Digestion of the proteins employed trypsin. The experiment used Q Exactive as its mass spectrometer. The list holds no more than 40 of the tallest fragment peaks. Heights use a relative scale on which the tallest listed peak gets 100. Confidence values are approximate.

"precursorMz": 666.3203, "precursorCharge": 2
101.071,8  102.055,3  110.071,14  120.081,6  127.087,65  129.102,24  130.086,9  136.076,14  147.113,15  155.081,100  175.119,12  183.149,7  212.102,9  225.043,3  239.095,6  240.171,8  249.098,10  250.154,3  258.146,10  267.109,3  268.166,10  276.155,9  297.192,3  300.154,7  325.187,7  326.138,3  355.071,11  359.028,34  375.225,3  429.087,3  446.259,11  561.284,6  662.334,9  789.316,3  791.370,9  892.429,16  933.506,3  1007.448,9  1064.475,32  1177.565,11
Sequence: GPLGN[Deamidated]TETDAVEK
Match confidence: very strong, 99%
Mods: deamidation on N5
Molecular formula: C55H90N14O24
Precursor mass error: +0.6 ppm
Share of listed intensity explained: 72%
Cleavages seen: 11 of 12
Precursor neutral mass: 1330.626 Da
Fragment ions:
* 155.081 = b2
* 127.087 = a2
* 1064.475 = y10
* 129.102 = y1-H2O
* 892.429 = y8
* 147.113 = y1
* 1177.565 = y11
* 446.259 = y4
* 258.146 = y2-H2O
* 268.166 = b3
* 1007.448 = y9
* 130.086 = y1-NH3
* 791.370 = y7
* 662.334 = y6
* 276.155 = y2
* 240.171 = a3
* 325.187 = b4
* 300.154 = AVE internal
* 561.284 = y5
* 297.192 = a4
* 250.154 = b3-H2O
* 375.225 = y3
* 102.055 = imm E